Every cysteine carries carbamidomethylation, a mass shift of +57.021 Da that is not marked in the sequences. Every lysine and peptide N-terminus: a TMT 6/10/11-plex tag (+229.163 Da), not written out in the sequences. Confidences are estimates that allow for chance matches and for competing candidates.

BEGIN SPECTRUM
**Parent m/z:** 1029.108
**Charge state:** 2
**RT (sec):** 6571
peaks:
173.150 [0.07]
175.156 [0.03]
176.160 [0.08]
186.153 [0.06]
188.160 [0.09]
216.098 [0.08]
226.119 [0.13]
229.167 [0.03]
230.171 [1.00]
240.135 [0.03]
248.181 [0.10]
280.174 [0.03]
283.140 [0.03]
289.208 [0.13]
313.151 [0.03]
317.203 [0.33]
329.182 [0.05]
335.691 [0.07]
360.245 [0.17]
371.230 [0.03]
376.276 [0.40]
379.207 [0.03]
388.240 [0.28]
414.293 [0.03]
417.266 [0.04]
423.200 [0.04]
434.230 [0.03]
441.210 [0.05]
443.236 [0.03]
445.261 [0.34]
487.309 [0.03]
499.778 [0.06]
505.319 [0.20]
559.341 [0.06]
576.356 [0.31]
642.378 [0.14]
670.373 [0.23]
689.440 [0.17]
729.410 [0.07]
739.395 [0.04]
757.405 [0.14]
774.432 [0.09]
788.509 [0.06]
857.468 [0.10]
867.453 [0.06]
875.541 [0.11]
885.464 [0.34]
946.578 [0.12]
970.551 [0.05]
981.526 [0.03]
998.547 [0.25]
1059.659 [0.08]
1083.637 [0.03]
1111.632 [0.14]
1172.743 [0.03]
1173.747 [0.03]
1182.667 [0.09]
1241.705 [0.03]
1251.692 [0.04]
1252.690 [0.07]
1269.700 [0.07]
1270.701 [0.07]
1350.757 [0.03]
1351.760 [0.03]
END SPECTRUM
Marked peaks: 216.098: QS internal, 226.119: PQ internal, 230.171: whole tag, 283.140: GPQ internal, 289.208: a1, 313.151: PQS internal, 317.203: b1, 329.182: SQL internal, 360.245: a2, 371.230: LASV internal, 376.276: y1, 388.240: b2, 417.266: a3, 441.210: PQSQ internal, 445.261: b3, 487.309: y2-H2O, 505.319: y2, 576.356: y3, 642.378: a5, 670.373: b5, 689.440: y4, 729.410: a6, 739.395: b6-H2O, 757.405: b6, 788.509: y5, 857.468: a7, 867.453: b7-H2O, 875.541: y6, 885.464: b7, 946.578: y7, 970.551: a8, 981.526: b8-NH3, 998.547: b8, 1059.659: y8, 1083.637: a9, 1111.632: b9, 1172.743: y9, 1173.747: y9 iso1, 1182.667: b10, 1241.705: a11, 1251.692: b11-H2O, 1269.700: b11, 1270.701: b11 iso1, 1350.757: b12-H2O, 1351.760: b12-H2O iso1
Proposed sequence: SAGPQSQLLASVIAEK
Assignment confidence: secure
Formula: C85[13C]8H159N21[15N]2O28
Intensity explained: 86%
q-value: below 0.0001
Precursor neutral mass: 2056.201 Da
Order not shown by the fragments: P4-Q5

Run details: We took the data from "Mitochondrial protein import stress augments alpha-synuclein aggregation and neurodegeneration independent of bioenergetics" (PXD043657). The analysed material came from Mus musculus. Experimental condition: material: spinal cord, Triton X-100 insoluble fraction; extract: 0.5% Triton X-100 insoluble fraction. The digestion used trypsin. These spectra were measured on Orbitrap Fusion Lumos.